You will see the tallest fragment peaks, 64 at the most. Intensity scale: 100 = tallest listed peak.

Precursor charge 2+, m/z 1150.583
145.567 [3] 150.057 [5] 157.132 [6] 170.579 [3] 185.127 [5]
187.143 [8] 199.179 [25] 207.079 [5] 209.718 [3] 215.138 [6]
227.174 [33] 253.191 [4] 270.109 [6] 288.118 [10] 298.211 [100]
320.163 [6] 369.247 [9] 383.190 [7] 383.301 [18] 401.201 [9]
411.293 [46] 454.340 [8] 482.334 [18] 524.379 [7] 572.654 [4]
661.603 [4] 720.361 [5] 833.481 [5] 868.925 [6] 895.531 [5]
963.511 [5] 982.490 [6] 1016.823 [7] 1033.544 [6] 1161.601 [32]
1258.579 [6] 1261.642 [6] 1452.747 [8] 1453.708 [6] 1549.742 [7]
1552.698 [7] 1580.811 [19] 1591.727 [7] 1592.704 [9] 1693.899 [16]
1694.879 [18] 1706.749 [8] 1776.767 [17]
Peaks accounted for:
- 1261.64: y11
- 227.17: b2 +LL
- 298.21: b3 +A
- 369.25: b4 +A
- 982.49: b9
- 199.18: a2
ID: LLAADSQPWGGPFRGCLQDLR 90%
Elemental formula: C102H158N30O29S
Monoisotopic mass: 2299.1532 Da
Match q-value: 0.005
From protein: Protein crumbs homolog 2 (CRB2, Q5IJ48)
Position in protein: 751-771
Protein's organism: Homo sapiens
Precursor neutral mass: 2299.151 Da

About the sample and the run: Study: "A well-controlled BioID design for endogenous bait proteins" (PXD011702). Sample species: Homo sapiens. Sample details: strain: HCT116; material: cells; treatment: doxorubicin and biotin; dose: doxorubicin 1 µM; biotin 50 µM; time: 24 h; medium: McCoy's 5A with dialyzed FBS; extract: streptavidin enrichment of biotinylated proteins. The protease here was trypsin. Instrument for these spectra: Q Exactive. Fragment peaks have been charge-reduced to 1+ wherever their charge could be determined.